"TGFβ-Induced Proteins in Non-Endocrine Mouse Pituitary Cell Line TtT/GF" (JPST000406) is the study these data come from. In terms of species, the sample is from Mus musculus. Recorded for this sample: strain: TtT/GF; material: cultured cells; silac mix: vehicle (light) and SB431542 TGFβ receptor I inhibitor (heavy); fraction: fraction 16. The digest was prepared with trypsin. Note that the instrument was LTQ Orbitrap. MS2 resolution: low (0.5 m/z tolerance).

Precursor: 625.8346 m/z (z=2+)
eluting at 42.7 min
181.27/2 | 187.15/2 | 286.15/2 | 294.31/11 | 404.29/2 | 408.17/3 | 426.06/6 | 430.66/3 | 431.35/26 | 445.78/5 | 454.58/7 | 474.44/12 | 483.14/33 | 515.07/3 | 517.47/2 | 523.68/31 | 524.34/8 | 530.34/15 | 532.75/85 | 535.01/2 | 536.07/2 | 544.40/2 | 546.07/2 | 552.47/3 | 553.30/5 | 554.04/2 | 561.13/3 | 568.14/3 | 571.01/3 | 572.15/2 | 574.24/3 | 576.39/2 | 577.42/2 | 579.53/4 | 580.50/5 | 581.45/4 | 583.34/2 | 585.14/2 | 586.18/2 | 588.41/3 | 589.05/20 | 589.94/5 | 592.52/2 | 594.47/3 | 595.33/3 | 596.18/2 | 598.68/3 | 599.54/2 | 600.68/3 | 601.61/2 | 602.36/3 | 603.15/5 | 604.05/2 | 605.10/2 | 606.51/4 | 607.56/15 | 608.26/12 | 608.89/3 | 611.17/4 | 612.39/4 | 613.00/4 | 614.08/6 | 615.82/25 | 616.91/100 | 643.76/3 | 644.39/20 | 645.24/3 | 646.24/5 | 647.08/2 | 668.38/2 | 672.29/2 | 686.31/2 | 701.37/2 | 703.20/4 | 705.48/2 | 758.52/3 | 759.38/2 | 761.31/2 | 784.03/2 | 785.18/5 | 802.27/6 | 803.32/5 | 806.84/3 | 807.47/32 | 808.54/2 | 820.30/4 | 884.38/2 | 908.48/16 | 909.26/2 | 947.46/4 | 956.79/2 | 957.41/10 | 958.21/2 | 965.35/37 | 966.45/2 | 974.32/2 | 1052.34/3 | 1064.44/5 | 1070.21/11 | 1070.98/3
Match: GEVGTYNVHLR[+6.0201] - 99%
Elemental formula: C48[13C]6H85N17O17 | Theoretical neutral mass: 1249.6511 Da | Source protein: Integrin beta-4 (Itgb4, A2A863) | Residues: 404-414 | Taxon: Mus musculus | Precursor neutral mass: 1249.655 Da
Ion assignments: prec-H2O++ (616.91); y9++ (532.75); y8 (965.35); y8++ (483.14); y6 (807.47); y3 (431.35); y5 (644.39); y7 (908.48); y4 (530.34); y8-H2O++ (474.44); y2 (294.31); b9 (957.41); b8-H2O (802.27); b8 (820.30); y5 isotope (645.24); y8 isotope (966.45); b3 (286.15); y1 (181.27); y6 isotope (808.54)